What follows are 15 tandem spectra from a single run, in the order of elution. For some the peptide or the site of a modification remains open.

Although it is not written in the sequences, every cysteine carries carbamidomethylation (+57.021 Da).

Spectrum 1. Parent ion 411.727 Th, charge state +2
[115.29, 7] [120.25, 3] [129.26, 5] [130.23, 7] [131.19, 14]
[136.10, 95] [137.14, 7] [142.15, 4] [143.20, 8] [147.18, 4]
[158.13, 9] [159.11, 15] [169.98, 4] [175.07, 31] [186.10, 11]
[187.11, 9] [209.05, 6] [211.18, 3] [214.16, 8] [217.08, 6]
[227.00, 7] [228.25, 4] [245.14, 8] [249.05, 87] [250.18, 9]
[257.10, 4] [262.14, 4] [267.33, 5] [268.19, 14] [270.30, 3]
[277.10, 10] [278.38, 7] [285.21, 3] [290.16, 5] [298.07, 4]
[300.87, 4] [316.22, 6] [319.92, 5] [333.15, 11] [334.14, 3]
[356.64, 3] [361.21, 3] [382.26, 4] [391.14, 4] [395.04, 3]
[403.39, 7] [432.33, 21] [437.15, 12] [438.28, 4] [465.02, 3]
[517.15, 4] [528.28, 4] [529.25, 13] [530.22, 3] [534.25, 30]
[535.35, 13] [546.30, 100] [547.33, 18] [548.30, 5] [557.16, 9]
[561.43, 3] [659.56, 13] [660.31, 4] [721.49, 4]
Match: YINVASR (confidence 0.95)
Measured neutral mass: 821.439 Da
What each peak is:
* 546.30 = y5
* 249.05 = a2
* 175.07 = y1
* 432.33 = y4
* 547.33 = y5 isotope
* 529.25 = y5-NH3
* 333.15 = y3
* 277.10 = b2
* 158.13 = y1-NH3
* 245.14 = y2-NH3
* 391.14 = b3
* 262.14 = y2
* 528.28 = y5-H2O
* 530.22 = y5-NH3 isotope
* 561.43 = b5

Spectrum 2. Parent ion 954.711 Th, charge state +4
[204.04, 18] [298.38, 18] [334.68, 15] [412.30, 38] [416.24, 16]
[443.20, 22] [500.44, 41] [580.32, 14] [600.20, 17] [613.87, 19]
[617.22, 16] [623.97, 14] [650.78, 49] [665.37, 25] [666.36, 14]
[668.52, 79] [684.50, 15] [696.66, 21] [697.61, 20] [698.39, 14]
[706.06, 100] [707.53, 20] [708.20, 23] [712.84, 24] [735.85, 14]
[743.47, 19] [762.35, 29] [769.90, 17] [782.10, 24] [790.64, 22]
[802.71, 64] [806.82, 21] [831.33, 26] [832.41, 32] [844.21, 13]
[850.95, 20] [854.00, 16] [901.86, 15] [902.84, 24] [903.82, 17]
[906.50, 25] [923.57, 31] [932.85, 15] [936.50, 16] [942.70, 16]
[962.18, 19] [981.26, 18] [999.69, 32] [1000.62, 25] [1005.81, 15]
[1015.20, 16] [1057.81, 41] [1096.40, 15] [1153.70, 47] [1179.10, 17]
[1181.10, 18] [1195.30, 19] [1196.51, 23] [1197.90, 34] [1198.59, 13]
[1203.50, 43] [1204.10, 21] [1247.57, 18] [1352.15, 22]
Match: no peptide assigned
Measured neutral mass: 3814.815 Da

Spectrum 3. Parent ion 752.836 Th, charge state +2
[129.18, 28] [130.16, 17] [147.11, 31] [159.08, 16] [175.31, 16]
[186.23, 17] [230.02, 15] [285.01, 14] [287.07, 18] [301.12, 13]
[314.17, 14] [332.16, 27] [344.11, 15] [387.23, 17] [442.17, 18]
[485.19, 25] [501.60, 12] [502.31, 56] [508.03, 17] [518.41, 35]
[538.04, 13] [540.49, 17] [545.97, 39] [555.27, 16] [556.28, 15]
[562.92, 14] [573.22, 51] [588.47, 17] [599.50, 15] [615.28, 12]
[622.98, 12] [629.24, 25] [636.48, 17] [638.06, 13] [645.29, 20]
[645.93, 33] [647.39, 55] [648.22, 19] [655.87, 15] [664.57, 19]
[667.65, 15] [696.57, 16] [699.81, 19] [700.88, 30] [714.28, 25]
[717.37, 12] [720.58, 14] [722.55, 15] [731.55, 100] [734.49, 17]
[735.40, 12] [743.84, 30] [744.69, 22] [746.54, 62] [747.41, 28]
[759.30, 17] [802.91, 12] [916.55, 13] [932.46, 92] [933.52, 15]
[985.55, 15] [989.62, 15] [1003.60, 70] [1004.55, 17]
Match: unassigned
Measured neutral mass: 1503.657 Da

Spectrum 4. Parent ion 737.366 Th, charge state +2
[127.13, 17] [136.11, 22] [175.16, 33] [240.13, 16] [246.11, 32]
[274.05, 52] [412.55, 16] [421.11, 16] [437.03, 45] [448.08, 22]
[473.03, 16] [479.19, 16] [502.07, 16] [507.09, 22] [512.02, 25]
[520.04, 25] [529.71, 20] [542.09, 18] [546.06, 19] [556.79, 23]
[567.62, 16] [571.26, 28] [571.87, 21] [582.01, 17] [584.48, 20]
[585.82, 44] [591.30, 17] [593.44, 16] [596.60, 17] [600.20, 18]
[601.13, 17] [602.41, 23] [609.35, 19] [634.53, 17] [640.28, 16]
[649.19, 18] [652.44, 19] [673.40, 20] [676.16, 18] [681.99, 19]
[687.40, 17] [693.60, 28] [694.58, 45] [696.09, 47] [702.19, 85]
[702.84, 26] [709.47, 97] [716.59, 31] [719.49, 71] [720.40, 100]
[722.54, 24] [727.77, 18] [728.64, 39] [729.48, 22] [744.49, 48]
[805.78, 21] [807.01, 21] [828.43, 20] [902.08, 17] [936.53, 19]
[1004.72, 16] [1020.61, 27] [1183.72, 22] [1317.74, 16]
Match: unassigned
Measured neutral mass: 1472.717 Da

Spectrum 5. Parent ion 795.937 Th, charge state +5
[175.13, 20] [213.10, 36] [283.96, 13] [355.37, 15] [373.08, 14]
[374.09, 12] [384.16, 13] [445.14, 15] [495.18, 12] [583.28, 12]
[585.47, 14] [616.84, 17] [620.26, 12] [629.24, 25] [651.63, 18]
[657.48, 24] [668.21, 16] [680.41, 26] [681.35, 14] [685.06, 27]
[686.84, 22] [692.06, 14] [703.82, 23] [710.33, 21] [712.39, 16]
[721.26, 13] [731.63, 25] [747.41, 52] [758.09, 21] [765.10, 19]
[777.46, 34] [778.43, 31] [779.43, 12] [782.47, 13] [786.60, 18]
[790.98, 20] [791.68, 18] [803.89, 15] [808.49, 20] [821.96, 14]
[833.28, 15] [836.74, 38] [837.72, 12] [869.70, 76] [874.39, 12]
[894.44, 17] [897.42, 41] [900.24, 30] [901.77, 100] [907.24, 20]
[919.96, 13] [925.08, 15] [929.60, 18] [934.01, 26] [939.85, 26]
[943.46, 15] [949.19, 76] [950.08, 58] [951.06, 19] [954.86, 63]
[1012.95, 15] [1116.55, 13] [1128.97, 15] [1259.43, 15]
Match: not identified
Measured neutral mass: 3974.649 Da

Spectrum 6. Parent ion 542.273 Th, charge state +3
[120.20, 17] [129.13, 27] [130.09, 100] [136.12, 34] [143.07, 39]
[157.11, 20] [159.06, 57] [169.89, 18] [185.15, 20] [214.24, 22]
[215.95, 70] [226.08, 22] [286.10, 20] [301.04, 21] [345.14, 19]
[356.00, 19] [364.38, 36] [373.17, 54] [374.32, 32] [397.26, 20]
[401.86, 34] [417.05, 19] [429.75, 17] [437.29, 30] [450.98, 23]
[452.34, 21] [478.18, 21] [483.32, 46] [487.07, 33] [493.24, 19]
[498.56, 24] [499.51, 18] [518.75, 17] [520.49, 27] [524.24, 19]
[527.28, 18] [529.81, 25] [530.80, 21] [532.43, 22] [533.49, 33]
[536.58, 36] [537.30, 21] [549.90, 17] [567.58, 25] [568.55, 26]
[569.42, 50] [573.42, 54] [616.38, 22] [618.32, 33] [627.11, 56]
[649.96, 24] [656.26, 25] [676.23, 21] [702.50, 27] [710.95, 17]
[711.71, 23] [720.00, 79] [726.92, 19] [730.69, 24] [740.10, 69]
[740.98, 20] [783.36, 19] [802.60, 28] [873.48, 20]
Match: WWDERGPMAVLHK (confidence 0.90)
Measured neutral mass: 1623.797 Da
What each peak is:
* 720.00 = y12++
* 740.10 = b12++
* 159.06 = W immonium
* 627.11 = y11++
* 373.17 = b2
* 569.42 = y10++
* 536.58 = p-H2O+++
* 129.13 = y1-H2O
* 529.81 = b8++
* 397.26 = y3
* 345.14 = a2

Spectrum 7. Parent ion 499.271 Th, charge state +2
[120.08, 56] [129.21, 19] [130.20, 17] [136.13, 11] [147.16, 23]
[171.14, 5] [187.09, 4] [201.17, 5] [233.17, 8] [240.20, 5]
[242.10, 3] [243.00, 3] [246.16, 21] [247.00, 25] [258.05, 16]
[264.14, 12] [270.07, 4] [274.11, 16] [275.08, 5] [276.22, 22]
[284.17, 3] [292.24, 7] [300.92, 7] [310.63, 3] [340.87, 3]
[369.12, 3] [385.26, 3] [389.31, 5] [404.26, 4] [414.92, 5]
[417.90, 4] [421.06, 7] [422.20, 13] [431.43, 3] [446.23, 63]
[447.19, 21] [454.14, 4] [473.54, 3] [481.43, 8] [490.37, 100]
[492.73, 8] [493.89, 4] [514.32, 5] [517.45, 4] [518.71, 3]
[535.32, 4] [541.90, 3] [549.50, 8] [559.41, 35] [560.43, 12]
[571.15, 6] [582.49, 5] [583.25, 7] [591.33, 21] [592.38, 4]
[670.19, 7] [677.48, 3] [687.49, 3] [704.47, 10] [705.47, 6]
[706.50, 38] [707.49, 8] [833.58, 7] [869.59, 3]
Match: unassigned
Measured neutral mass: 996.527 Da

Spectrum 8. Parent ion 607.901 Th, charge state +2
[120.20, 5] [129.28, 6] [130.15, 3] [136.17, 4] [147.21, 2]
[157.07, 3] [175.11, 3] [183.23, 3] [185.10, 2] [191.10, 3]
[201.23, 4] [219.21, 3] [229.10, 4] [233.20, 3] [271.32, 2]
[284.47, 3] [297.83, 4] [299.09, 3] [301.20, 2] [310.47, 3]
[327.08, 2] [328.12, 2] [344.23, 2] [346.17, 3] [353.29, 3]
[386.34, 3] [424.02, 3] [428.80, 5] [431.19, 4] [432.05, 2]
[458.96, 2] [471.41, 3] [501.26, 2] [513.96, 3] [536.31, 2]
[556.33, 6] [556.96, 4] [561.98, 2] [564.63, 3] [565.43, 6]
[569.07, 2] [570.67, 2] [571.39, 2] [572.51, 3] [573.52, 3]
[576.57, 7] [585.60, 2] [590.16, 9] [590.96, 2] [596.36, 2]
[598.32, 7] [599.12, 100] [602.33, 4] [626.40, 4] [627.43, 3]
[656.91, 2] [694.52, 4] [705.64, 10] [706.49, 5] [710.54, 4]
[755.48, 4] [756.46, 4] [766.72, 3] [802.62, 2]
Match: no peptide assigned
Measured neutral mass: 1213.787 Da

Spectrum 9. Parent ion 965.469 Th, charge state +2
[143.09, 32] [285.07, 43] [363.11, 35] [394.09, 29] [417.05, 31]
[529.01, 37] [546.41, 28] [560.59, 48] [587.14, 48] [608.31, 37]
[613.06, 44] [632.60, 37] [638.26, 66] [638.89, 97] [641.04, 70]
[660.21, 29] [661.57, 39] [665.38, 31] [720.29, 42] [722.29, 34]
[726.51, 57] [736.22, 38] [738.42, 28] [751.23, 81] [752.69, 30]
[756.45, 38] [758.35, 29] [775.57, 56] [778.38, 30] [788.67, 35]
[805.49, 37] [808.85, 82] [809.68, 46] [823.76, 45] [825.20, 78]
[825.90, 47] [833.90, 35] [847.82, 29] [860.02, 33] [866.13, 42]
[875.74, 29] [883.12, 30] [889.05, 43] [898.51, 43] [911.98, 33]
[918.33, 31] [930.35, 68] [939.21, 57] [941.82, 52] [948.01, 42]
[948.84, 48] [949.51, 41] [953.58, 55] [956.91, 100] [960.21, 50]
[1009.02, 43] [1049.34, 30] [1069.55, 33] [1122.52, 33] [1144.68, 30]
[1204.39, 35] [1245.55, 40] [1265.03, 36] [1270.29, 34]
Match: unidentified
Measured neutral mass: 1928.923 Da

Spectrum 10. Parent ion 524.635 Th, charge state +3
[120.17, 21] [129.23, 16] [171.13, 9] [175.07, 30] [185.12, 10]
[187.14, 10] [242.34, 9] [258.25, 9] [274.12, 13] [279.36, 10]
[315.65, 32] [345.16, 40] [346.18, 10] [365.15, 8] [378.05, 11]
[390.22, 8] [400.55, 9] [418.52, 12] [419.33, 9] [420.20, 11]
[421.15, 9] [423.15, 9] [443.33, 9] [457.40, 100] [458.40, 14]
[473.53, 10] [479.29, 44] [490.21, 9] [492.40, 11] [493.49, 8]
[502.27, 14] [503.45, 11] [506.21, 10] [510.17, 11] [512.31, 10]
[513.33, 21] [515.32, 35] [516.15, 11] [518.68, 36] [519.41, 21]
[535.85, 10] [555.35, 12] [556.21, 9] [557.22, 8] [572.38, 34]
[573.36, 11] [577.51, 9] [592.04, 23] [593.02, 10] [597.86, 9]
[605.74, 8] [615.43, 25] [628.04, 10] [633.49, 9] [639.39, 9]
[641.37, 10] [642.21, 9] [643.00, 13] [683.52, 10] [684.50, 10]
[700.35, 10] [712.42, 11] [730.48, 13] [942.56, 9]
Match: SDRRDVLDLITLR (confidence 0.95)
Measured neutral mass: 1570.883 Da
What each peak is:
* 457.40 = y11+++
* 479.29 = b8++
* 518.68 = p-H2O+++
* 515.32 = b4
* 315.65 = b5++
* 175.07 = y1 or a2
* 615.43 = y5
* 502.27 = y4
* 643.00 = b11++
* 730.48 = y6
* 516.15 = b4 isotope
* 535.85 = b9++
* 258.25 = b4++
* 942.56 = y8
* 365.15 = b6++

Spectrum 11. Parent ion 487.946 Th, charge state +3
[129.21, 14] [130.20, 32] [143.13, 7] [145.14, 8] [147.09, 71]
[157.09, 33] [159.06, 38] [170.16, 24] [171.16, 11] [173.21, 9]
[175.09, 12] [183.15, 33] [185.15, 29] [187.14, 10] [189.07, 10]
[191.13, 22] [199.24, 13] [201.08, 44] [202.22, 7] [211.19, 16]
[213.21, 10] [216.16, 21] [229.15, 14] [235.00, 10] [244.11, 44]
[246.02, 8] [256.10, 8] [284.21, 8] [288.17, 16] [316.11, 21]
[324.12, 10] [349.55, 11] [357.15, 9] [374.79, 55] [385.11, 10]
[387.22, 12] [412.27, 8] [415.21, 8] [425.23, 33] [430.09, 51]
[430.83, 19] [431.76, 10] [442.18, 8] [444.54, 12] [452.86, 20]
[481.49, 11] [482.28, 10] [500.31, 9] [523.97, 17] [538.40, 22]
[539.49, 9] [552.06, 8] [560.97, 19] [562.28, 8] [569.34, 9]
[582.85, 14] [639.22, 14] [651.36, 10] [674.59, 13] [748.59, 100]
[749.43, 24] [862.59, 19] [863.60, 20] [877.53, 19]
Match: EVLGWEPLIHLR (confidence 0.99)
Measured neutral mass: 1460.816 Da
What each peak is:
* 748.59 = y6
* 374.79 = y6++
* 201.08 = a2
* 159.06 = W immonium
* 157.09 = y1-H2O
* 425.23 = y3
* 749.43 = y6 isotope
* 538.40 = y4
* 877.53 = y7
* 560.97 = y9++
* 288.17 = y2
* 211.19 = b2-H2O
* 229.15 = b2
* 175.09 = y1
* 651.36 = y5
* 213.21 = y3++
* 539.49 = y4 isotope
* 552.06 = y9-H2O++

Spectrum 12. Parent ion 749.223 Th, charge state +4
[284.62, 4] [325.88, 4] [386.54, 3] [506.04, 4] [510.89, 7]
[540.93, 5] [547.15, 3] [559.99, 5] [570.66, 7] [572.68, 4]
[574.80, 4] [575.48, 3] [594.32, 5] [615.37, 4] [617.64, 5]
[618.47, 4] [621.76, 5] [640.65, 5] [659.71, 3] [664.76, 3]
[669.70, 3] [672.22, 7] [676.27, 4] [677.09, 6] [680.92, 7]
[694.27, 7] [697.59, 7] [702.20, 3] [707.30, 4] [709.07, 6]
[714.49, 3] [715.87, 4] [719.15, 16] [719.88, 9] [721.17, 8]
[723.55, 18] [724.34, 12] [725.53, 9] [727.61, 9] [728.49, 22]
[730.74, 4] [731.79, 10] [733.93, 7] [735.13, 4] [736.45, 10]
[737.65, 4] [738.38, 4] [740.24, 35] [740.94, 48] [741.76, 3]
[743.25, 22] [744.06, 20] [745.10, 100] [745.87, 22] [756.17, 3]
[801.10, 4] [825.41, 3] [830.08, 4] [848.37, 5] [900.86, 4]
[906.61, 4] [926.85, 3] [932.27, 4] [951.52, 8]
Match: unknown
Measured neutral mass: 2992.863 Da

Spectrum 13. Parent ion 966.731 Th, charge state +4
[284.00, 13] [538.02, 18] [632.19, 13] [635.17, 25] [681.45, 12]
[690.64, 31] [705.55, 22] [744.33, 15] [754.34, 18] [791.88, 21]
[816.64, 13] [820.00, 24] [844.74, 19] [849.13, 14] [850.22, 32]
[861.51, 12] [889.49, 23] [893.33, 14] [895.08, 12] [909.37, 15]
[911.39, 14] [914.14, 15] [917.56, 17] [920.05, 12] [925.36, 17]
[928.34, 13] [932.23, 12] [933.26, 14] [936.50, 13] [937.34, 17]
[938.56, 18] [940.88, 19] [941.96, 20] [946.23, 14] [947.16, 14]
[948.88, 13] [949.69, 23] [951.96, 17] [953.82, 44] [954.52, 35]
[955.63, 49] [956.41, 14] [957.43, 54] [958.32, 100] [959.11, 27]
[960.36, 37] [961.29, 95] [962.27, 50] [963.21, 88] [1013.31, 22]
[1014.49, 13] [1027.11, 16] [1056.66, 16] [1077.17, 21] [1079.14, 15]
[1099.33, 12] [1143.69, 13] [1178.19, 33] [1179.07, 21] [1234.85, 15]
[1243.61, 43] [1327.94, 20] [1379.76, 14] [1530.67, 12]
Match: QGVRYPVLEGLDVRDPETMESLPADGTSLGEVMFR (confidence 0.25); alternatively anything else (confidence 0.75)
Measured neutral mass: 3862.895 Da
What each peak is:
* 1243.61 = b22++
* 690.64 = y13++
* 1013.31 = b18++
* 791.88 = b14++ or b21+++
* 938.56 = y8
* 1379.76 = y13
* 681.45 = y5

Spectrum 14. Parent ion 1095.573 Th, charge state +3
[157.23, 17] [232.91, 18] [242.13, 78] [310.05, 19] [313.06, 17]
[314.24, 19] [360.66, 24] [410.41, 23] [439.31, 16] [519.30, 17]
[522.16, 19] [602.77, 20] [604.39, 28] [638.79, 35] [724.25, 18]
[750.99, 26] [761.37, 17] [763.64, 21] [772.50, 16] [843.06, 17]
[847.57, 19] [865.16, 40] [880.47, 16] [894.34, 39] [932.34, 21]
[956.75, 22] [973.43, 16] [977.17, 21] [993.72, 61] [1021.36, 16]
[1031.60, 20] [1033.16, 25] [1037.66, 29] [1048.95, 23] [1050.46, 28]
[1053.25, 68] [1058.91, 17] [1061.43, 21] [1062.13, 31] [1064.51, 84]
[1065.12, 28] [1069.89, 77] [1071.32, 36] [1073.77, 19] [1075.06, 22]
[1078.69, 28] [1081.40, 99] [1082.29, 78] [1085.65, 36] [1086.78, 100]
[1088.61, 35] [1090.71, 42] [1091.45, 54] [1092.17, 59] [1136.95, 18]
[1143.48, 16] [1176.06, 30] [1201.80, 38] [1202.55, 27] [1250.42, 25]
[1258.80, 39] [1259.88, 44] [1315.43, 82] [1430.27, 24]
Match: not identified
Measured neutral mass: 3283.697 Da

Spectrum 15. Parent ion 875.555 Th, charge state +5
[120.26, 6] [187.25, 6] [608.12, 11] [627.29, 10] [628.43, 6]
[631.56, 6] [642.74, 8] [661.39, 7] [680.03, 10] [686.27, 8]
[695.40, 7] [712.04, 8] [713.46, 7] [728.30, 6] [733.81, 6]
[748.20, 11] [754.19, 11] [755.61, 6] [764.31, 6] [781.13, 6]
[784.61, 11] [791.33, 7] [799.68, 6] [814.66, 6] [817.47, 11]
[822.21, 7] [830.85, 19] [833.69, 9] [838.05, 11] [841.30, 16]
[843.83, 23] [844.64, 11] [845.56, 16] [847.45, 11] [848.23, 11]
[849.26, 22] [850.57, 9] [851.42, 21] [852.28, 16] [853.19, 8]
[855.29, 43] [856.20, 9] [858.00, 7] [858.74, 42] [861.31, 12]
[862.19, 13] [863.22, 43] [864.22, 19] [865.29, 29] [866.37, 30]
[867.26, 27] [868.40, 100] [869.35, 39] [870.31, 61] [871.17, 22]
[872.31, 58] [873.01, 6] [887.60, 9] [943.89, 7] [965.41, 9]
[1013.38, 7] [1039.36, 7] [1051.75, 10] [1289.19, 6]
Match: no peptide assigned
Measured neutral mass: 4372.739 Da

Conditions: The sample derives from Methylorubrum extorquens PA1. Sample details: strain: PA1; material: bacterial cells; setting: in planta (Arabidopsis thaliana phyllosphere). Enzyme: trypsin. The mass spectrometer used was Orbitrap Fusion, with HCD as the fragmentation method. Expect fragment mass errors of up to 0.5 m/z.